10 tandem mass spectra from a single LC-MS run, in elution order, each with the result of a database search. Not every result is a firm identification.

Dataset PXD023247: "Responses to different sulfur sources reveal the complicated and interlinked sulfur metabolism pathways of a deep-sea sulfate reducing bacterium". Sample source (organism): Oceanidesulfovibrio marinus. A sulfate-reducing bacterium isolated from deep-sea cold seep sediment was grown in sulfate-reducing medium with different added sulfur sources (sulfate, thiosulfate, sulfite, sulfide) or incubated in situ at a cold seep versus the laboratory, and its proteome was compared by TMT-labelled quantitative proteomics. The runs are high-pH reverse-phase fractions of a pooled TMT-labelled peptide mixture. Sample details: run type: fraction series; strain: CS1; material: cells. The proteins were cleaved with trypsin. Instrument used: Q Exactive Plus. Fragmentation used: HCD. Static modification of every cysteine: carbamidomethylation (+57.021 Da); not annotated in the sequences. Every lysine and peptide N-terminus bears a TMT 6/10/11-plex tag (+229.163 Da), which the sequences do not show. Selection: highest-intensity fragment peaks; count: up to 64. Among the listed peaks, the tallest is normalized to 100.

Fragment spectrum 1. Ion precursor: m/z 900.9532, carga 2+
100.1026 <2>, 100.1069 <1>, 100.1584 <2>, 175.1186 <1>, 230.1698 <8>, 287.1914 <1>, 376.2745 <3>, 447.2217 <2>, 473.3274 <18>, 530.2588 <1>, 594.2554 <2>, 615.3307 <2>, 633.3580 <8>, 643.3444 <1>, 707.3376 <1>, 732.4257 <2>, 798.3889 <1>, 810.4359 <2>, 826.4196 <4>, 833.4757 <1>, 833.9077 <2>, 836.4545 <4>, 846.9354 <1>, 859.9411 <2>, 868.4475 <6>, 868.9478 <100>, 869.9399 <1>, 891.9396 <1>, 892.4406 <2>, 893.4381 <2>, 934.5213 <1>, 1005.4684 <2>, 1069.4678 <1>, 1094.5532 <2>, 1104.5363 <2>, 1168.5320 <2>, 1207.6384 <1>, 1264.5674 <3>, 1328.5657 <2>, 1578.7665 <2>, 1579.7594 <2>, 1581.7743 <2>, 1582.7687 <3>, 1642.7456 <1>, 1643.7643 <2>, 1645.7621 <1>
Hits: {"GCM[Oxidation]LCTTVCPK": 0.99}
Error: +6.1 ppm; Protein: (Fe-S)-binding protein (DQK91_04180, A0A6P1ZJV7); Taxon: Oceanidesulfovibrio marinus
Identified fragments: parent-64^2+ = 868.9478 | y2 = 473.3274 | whole tag = 230.1698 | y3 = 633.3580 | b9-64 = 1264.5674 | y1 = 376.2745 | y4 = 732.4257 | y7 = 1094.5532 | b9 = 1328.5657 | b2 = 447.2217 | b8 = 1168.5320 | b8-64 = 1104.5363 | parent-17^2+ = 892.4406 | b3 = 594.2554 | b7-64 = 1005.4684 | b1 = 287.1914 | b4-64 = 643.3444 | y5 = 833.4757 | y6 = 934.5213 | b3-64 = 530.2588 | parent-18^2+ = 891.9396 | b7 = 1069.4678 | b4 = 707.3376 | y8 = 1207.6384

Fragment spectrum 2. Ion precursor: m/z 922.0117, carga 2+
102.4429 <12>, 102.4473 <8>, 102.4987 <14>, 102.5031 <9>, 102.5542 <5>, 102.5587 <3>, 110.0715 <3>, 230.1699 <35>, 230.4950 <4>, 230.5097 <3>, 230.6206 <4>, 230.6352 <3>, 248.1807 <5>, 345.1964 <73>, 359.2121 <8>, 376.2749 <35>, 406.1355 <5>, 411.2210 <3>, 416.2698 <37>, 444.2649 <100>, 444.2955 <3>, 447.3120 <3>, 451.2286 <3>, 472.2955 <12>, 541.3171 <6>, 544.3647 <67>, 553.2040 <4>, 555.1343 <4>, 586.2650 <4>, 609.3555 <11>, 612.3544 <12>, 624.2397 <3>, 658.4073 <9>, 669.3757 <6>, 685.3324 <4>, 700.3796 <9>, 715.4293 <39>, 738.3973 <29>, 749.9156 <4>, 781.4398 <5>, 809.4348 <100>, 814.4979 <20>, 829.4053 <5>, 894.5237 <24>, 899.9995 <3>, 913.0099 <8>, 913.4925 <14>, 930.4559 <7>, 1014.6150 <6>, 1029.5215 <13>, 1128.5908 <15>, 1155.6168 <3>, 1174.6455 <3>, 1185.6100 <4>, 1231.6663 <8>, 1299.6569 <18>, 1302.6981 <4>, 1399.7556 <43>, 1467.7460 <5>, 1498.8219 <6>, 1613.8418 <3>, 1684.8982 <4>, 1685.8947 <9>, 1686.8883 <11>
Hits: {"DVPAGCTVVGNPAK": 0.99}
Error: +0.7 ppm
Identified fragments: b2 = 444.2649 | b1 = 345.1964 | y3 = 544.3647 | y12 = 1399.7556 | y5 = 715.4293 | a2 = 416.2698 | whole tag = 230.1699 | y1 = 376.2749 | y6 = 814.4979 | b11 = 1299.6569 | b9 = 1128.5908 | parent-17^2+ = 913.4925 | b8 = 1029.5215 | b4 = 612.3544 | y4 = 658.4073 | y12^2+ = 700.3796 | parent-18^2+ = 913.0099 | y10 = 1231.6663 | b7 = 930.4559 | y8 = 1014.6150 | b5 = 669.3757 | y13 = 1498.8219 | b3 = 541.3171 | b6 = 829.4053 | b13 = 1467.7460 | y13^2+ = 749.9156 | internal PAGCTV = 586.2650 | b10 = 1185.6100 | y11 = 1302.6981 | y2 = 447.3120 | y9 = 1174.6455

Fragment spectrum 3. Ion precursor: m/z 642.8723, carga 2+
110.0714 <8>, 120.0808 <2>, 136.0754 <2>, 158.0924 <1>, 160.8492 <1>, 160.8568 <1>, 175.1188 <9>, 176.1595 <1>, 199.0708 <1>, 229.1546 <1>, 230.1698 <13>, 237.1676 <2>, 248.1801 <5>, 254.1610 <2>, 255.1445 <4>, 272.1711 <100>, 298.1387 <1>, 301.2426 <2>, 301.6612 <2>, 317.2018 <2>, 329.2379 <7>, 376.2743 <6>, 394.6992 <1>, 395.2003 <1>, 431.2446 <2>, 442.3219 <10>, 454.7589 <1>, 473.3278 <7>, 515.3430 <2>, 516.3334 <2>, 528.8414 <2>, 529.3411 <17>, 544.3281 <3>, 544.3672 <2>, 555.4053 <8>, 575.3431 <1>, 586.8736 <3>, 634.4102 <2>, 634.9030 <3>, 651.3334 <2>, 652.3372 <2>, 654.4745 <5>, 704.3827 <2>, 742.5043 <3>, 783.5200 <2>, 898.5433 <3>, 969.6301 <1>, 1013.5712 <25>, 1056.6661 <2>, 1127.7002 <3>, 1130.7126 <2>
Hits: {"VLIVEDDPR": 0.99}
Error: +1.0 ppm; Protein: Transcriptional regulatory protein (DQK91_02605, A0A6P1ZLK3); Taxon: Oceanidesulfovibrio marinus
Identified fragments: y2 = 272.1711 | b7 = 1013.5712 | whole tag = 230.1698 | b2 = 442.3219 | y1 = 175.1188 | b3 = 555.4053 | b1 = 329.2379 | b4 = 654.4745 | y2-17 = 255.1445 | b6 = 898.5433 | a1 = 301.2426 | y2-18 = 254.1610 | b5 = 783.5200 | y1-17 = 158.0924

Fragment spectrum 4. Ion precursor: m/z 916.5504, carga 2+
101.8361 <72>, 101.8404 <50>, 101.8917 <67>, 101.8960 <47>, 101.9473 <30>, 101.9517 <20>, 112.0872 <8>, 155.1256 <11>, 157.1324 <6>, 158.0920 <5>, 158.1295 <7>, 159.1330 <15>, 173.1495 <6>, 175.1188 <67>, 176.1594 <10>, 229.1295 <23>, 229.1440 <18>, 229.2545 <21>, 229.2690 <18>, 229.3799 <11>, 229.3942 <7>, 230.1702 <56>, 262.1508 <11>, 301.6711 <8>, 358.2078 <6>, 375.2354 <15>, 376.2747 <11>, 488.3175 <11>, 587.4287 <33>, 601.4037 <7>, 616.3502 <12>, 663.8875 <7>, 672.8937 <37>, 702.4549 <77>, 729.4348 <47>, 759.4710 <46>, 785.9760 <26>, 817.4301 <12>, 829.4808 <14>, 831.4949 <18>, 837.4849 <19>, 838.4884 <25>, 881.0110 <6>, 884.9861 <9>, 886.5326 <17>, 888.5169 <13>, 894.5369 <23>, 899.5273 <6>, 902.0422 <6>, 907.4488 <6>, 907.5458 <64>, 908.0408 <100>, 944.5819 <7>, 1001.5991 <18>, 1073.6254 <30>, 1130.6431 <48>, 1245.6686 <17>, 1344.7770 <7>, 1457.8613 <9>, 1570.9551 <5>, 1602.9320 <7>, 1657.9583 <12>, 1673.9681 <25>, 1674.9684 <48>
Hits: {"KDELEGTLILSR": 0.99}
Error: +2.3 ppm; Protein: Small ribosomal subunit protein bS1 (DQK91_03295, A0A6P1ZKT8); Taxon: Oceanidesulfovibrio marinus
Identified fragments: parent-17^2+ = 908.0408 | b2 = 702.4549 | y1 = 175.1188 | parent-18^2+ = 907.5458 | whole tag = 230.1702 | b6 = 1130.6431 | b9^2+ = 729.4348 | y7 = 759.4710 | b8^2+ = 672.8937 | b1 = 587.4287 | b5 = 1073.6254 | b10^2+ = 785.9760 | b3 = 831.4949 | y9 = 1001.5991 | y11 = 1245.6686 | y3 = 375.2354 | y8 = 888.5169 | b7^2+ = 616.3502 | y2 = 262.1508 | y4 = 488.3175 | b9 = 1457.8613 | imm R-17 = 112.0872 | b4 = 944.5819 | y5 = 601.4037 | b8 = 1344.7770 | b8-18^2+ = 663.8875 | y3-17 = 358.2078 | b10 = 1570.9551 | y1-17 = 158.0920

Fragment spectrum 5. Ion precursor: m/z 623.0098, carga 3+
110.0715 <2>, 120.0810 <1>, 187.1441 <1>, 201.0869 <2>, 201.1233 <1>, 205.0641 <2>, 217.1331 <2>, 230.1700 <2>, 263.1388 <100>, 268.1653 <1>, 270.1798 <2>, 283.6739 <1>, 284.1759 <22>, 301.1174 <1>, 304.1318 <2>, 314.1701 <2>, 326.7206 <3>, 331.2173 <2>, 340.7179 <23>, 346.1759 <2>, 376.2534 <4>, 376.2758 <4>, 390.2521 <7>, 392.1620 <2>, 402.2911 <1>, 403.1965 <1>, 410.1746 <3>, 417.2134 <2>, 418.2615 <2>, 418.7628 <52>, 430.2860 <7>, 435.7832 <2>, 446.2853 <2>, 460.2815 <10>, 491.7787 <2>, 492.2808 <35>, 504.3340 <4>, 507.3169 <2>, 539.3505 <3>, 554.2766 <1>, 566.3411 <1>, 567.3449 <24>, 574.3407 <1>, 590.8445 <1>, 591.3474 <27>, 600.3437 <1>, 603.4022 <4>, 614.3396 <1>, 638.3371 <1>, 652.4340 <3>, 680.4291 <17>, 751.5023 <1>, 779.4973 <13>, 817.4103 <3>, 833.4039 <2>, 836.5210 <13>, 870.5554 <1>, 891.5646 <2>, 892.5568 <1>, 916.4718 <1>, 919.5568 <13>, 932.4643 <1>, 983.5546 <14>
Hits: {"EQM[Oxidation]AAGVVTLDMK": 0.60, "EQMAAGVVTLDM[Oxidation]K": 0.30}
Protein: Phosphoenolpyruvate synthase (DQK91_06945, A0A6P1ZK04); Taxon: Oceanidesulfovibrio marinus
Identified fragments (top candidate): y1 = 376.2758 | whole tag = 230.1700 | a1 = 331.2173 | y2 = 507.3169 | b6 = 833.4039 | b7 = 932.4643

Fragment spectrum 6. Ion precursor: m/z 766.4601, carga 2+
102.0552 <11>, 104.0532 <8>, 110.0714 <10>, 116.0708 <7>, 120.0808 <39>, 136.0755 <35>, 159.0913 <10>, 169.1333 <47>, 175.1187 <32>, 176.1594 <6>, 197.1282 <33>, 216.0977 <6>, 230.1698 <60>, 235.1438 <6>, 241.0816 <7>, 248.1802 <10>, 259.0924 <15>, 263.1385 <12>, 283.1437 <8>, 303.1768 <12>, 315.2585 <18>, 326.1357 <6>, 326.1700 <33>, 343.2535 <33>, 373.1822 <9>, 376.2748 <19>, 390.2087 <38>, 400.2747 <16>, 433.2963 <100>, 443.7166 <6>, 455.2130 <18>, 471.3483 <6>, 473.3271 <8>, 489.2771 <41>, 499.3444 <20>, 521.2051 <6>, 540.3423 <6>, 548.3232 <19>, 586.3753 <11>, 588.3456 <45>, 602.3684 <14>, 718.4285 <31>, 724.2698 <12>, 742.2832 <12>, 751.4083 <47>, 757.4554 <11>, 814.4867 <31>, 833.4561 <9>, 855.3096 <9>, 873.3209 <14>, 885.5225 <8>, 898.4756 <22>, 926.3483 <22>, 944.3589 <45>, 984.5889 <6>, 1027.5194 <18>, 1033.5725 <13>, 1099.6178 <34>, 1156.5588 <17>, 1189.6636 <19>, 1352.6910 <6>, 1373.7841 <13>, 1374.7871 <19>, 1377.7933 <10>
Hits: {"IGVSLDAVDGK": 0.99}
Error: +2.2 ppm; Protein: 1-(5-phosphoribosyl)-5-[(5-phosphoribosylamino)methylideneamino] imidazole-4-carboxamide isomerase (hisA, A0A6P1ZFK2); Taxon: Oceanidesulfovibrio marinus
Identified fragments: y2 = 433.2963 | whole tag = 230.1698 | b9 = 1099.6178 | b1 = 343.2535 | y5 = 718.4285 | b6 = 814.4867 | b3 = 499.3444 | y1 = 376.2748 | y10 = 1189.6636 | y3 = 548.3232 | a1 = 315.2585 | b2 = 400.2747 | y8 = 1033.5725 | b4 = 586.3753 | parent-18^2+ = 757.4554 | y6 = 833.4561 | b7 = 885.5225 | a3 = 471.3483 | b8 = 984.5889

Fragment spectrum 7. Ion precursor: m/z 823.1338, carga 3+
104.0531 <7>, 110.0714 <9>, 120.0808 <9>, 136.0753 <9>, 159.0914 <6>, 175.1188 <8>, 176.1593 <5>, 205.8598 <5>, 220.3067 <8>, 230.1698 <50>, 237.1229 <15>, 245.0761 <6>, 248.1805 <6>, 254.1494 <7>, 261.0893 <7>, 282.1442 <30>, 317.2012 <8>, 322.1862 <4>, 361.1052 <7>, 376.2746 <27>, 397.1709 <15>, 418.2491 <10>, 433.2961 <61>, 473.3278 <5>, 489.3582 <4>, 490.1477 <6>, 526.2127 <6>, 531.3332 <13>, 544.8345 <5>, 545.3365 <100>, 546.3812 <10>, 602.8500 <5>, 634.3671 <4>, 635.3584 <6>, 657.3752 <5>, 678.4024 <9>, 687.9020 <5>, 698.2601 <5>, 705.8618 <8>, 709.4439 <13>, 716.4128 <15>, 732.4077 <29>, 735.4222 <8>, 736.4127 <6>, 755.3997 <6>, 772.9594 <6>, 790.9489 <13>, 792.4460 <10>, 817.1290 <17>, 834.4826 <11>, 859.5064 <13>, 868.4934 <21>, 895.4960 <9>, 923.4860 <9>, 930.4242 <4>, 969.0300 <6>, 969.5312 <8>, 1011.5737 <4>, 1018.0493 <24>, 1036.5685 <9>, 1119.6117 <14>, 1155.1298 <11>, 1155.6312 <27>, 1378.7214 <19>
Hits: {"STLFNMIGGLDKPSDGK": 0.99}
Error: +1.4 ppm; Protein: ABC transporter ATP-binding protein (DQK91_08405, A0A6P1ZKI8); Taxon: Oceanidesulfovibrio marinus
Identified fragments: y6^2+ = 545.3365 | y2 = 433.2961 | whole tag = 230.1698 | y5 = 732.4077 | y1 = 376.2746 | b15^2+ = 1018.0493 | b12^2+ = 868.4934 | b11 = 1378.7214 | parent-18^3+ = 817.1290 | y10^2+ = 716.4128 | b3 = 531.3332 | b2 = 418.2491 | b5 = 792.4460 | b6 = 923.4860 | b4 = 678.4024 | b7 = 1036.5685 | y13^2+ = 895.4960 | imm F = 120.0808 | b1 = 317.2012 | y14^2+ iso1 = 969.5312 | imm M = 104.0531 | y11^2+ = 772.9594 | y4 = 635.3584 | y14^2+ = 969.0300 | y7^2+ = 602.8500 | internal DKPS = 657.3752 | y9^2+ = 687.9020

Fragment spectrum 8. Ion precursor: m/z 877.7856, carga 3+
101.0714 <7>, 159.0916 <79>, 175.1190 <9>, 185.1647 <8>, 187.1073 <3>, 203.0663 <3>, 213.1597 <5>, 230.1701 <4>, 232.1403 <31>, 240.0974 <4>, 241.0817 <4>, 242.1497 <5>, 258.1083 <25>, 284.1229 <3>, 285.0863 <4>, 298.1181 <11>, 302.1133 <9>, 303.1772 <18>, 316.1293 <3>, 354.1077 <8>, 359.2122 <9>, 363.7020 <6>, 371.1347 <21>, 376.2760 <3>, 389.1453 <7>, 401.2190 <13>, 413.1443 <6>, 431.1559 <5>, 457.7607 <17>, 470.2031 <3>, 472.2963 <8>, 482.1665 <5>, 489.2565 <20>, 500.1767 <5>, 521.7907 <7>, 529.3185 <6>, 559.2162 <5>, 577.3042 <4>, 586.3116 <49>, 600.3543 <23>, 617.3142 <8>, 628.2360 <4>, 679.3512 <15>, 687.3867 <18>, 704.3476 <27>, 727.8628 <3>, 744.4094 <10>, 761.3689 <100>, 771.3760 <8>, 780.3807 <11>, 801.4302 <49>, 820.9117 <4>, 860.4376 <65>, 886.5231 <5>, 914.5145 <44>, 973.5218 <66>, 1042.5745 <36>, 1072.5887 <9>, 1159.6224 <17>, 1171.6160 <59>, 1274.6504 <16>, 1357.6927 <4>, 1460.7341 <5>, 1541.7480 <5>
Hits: {"ELGASGGLQEWDSVIVGSQWAGR": 0.99}
Error: +2.2 ppm
Identified fragments: y7 = 761.3689 | imm W = 159.0916 | y9 = 973.5218 | y8 = 860.4376 | b10 = 1171.6160 | b7 = 801.4302 | b8 = 914.5145 | b9 = 1042.5745 | y2 = 232.1403 | y6 = 704.3476 | internal QE = 258.1083 | b4 = 600.3543 | internal WDS-18 = 371.1347 | y4 = 489.2565 | b5 = 687.3867 | y3 = 303.1772 | y11 = 1159.6224 | y12 = 1274.6504 | internal EW-18 = 298.1181 | b6 = 744.4094 | y1 = 175.1190 | internal WD = 302.1133 | b1 = 359.2122 | y10 = 1072.5887 | b2 = 472.2963 | y5 = 617.3142 | internal VI-28 = 185.1647 | imm Q = 101.0714 | internal WDS = 389.1453 | b3 = 529.3185 | internal EWD-18 = 413.1443 | internal EWD = 431.1559 | internal VI = 213.1597 | y13 = 1460.7341 | b13-18 = 1541.7480 | internal LQ = 242.1497 | a8 = 886.5231 | internal QEWD = 559.2162 | whole tag = 230.1701 | b11 = 1357.6927 | internal QE-18 = 240.0974 | internal DS = 203.0663 | internal EW = 316.1293 | internal SV = 187.1073

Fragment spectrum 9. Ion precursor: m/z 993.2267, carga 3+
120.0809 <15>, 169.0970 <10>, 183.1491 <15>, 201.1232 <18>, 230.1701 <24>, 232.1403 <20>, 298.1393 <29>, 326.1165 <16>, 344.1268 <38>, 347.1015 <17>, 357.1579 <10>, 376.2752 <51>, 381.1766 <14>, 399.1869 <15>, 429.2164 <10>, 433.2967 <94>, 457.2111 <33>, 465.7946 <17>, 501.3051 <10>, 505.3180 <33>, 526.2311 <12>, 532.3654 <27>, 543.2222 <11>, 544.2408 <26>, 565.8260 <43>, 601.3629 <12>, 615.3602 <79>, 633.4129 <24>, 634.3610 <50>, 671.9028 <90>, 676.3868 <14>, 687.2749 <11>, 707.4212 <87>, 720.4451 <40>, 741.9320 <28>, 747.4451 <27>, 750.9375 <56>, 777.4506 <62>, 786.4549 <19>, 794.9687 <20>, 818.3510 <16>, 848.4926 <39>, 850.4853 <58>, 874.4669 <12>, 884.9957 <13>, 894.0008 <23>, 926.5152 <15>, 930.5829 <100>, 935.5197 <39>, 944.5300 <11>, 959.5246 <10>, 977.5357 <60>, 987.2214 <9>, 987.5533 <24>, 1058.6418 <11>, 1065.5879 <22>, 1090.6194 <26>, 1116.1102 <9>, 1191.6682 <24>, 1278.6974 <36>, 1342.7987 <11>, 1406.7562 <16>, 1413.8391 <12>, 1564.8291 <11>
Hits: {"SKTPEEVIASAQSTIETLEEK": 0.99}
Error: +3.6 ppm
Identified fragments: b8^2+ = 671.9028 | b9^2+ = 707.4212 | b7^2+ = 615.3602 | b11-18^2+ = 777.4506 | y6 = 977.5357 | b12^2+ = 850.4853 | b10^2+ = 750.9375 | y1 = 376.2752 | y3 = 634.3610 | b6^2+ = 565.8260 | y5 = 848.4926 | b14-18^2+ = 935.5197 | y9 = 1278.6974 | y2 = 505.3180 | b10-18^2+ = 741.9320 | y4 = 747.4451 | y7 = 1090.6194 | whole tag = 230.1701 | y8 = 1191.6682 | parent-17^3+ = 987.5533 | b13^2+ = 894.0008 | b16^2+ = 1065.5879 | b11^2+ = 786.4549 | y10 = 1406.7562 | b13-18^2+ = 884.9957 | b9 = 1413.8391 | b8 = 1342.7987 | y12 = 1564.8291 | b14^2+ = 944.5300 | b5^2+ = 501.3051 | y6-18 = 959.5246 | b17^2+ = 1116.1102 | parent-18^3+ = 987.2214

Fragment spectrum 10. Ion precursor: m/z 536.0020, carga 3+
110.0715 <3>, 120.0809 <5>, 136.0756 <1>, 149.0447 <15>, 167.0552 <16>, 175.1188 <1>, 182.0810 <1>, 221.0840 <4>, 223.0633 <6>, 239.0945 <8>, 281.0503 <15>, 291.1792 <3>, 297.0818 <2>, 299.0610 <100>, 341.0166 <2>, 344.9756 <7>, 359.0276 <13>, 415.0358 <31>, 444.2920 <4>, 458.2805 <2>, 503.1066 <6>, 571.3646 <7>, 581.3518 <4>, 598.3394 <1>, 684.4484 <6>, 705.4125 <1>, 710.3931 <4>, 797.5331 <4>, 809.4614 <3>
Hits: {"ILDLLVEHGLVR": 0.90}
Error: +1.6 ppm; Protein: Transcriptional repressor (DQK91_17465, A0A6P1ZGG3); Taxon: Oceanidesulfovibrio marinus
Identified fragments: b3 = 571.3646 | b4 = 684.4484 | y4 = 444.2920 | b5 = 797.5331 | y5 = 581.3518 | y6 = 710.3931 | y5^2+ = 291.1792 | imm H = 110.0715 | y7 = 809.4614 | y1 = 175.1188